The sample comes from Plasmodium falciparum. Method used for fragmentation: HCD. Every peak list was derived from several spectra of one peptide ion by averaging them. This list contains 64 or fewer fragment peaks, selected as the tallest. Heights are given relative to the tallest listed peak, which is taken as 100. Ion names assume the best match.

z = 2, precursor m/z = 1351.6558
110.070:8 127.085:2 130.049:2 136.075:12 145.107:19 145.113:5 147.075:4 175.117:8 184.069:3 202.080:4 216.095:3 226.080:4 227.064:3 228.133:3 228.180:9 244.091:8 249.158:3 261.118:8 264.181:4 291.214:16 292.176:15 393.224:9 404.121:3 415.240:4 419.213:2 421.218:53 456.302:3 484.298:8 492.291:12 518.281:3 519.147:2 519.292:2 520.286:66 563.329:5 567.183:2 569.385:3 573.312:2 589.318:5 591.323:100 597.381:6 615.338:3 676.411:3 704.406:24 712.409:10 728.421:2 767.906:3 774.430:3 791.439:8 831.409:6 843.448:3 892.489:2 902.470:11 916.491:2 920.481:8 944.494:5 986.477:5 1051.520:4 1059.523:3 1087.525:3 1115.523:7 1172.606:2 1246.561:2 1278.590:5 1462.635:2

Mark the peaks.
y1 +Q = 147.075, y2 +N = 261.118, b1 +[+144.1021]-F = 292.176, b2 +E = 421.218, b3 +V = 520.286, b4 +A = 591.323, b5 +I = 704.406, b6 +S = 791.439, b7 +E = 920.481, b8 +M = 1051.520, b11^2 +PNK[+144.1021] = 767.906, y1-NH3 = 130.049, y2-NH3 = 244.091, b4-H2O = 573.312, b7-H2O = 902.470, a1 = 264.181, a2 = 393.224, a3 = 492.291, a4 = 563.329, a5 = 676.411, a7 = 892.489, int. IN = 228.133, int. C[+57.0215]NE = 404.121, int. PNK[+144.1021] = 484.298, int. DC[+57.0215]NE = 519.147, int. C[+57.0215]NEY = 567.183, int. PNK[+144.1021]I = 597.381, int. MPNK[+144.1021] = 615.338, int. PNK[+144.1021]ID = 712.409, imm Y = 136.075, whole tag = 145.107

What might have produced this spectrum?
- [+144.1021]-FEVAISEMPNK[+144.1021]IDC[+57.0215]NEYINQ	99%

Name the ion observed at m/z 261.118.
m/z 261.118 is assigned as y2, that is, the last 2 residues (NQ), charge 1+.

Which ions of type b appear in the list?
b1, b2, b3, b4, b5, b6, b7, b8 and b11.

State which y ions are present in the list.
y1 and y2.